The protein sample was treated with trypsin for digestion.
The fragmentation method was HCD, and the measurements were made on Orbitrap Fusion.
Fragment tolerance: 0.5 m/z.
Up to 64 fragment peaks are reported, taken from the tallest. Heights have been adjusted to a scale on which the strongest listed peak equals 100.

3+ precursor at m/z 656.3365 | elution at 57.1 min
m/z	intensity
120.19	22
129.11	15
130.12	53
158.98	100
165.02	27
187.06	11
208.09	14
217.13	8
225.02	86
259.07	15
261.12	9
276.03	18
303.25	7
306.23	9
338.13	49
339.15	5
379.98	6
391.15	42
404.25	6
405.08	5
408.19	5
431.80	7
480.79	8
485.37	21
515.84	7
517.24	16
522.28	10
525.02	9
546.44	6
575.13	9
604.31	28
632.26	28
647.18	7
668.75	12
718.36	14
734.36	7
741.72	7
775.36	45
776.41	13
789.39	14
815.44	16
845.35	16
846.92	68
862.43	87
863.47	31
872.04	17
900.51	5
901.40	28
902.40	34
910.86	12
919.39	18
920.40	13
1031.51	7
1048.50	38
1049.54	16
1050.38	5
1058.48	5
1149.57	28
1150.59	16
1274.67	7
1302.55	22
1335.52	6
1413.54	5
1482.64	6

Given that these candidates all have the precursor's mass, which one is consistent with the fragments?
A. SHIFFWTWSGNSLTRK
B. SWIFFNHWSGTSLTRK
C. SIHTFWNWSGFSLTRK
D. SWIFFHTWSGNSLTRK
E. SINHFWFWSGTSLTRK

A
b and y ions matched to peaks: 25 for A, 7 for B, 9 for C, 15 for D and 7 for E.

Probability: 99%
Marked peaks:
| m/z | ion |
|---|---|
| 120.19 | imm F |
| 129.11 | y1-H2O |
| 158.98 | imm W |
| 225.02 | b2 |
| 259.07 | y4++ |
| 303.25 | y2 |
| 338.13 | b3 |
| 404.25 | y3 |
| 431.80 | y8++ |
| 515.84 | y9-H2O++ |
| 517.24 | y4 |
| 525.02 | y9++ |
| 575.13 | y10++ |
| 604.31 | y5 |
| 632.26 | b5 |
| 668.75 | y11++ |
| 718.36 | y6 |
| 741.72 | y12++ |
| 775.36 | y7 |
| 776.41 | y7 M+1 |
| 815.44 | y13++ |
| 845.35 | y8-NH3 |
| 862.43 | y8 |
| 863.47 | y8 M+1 |
| 872.04 | y14++ |
| 901.40 | b7-H2O |
| 910.86 | b15++ |
| 919.39 | b7 |
| 920.40 | b7 M+1 |
| 1031.51 | y9-NH3 |
| 1048.50 | y9 |
| 1049.54 | y9 M+1 |
| 1149.57 | y10 |
| 1150.59 | y10 M+1 |
| 1482.64 | y12 |